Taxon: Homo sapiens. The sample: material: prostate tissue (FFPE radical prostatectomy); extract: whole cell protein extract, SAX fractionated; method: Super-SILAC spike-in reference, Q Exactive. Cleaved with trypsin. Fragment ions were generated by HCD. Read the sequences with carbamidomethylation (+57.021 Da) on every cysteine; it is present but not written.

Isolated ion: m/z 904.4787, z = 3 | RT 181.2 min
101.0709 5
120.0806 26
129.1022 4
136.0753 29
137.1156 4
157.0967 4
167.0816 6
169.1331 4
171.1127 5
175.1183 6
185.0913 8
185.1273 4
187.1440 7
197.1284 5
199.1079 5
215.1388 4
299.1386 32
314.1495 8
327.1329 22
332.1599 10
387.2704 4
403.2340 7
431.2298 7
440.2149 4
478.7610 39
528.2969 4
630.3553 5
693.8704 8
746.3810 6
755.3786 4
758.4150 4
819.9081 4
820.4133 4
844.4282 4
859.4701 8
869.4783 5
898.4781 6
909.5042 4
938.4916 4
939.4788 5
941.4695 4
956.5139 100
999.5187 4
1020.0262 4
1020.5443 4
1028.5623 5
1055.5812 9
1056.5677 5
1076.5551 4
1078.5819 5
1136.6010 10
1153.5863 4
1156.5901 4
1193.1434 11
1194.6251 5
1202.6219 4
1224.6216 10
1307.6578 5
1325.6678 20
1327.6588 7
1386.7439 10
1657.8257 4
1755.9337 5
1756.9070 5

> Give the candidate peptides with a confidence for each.
YYLTDIDRIATPSFVPTQQDVLR (prob. 0.99)

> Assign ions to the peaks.
101.0709 → Imm-Q
120.0806 → Imm-F
136.0753 → Imm-Y
157.0967 → internal PS-CO
167.0816 → internal PS-H2O
169.1331 → internal VP-CO
171.1127 → internal TP-CO
175.1183 → y1
185.0913 → internal PS
185.1273 → internal IA
187.1440 → internal LT-CO
197.1284 → internal VP
199.1079 → internal TP
215.1388 → internal LT
299.1386 → a2
314.1495 → internal PSF-H2O
327.1329 → b2
332.1599 → internal PSF
387.2704 → y3
431.2298 → internal PSFV
440.2149 → b3
478.7610 → y8 2+
528.2969 → y9 2+
630.3553 → y5
693.8704 → y12 2+
746.3810 → b13-H2O 2+
755.3786 → b13 2+
758.4150 → y6
819.9081 → b14-H2O 2+
820.4133 → b14-H2O 2+ M+1
859.4701 → y7
939.4788 → y8-NH3
956.5139 → y8
1028.5623 → y18 2+
1055.5812 → y9
1136.6010 → y20 2+
1153.5863 → b9
1193.1434 → y21 2+
1224.6216 → b10
1307.6578 → b11-H2O
1325.6678 → b11
1386.7439 → y12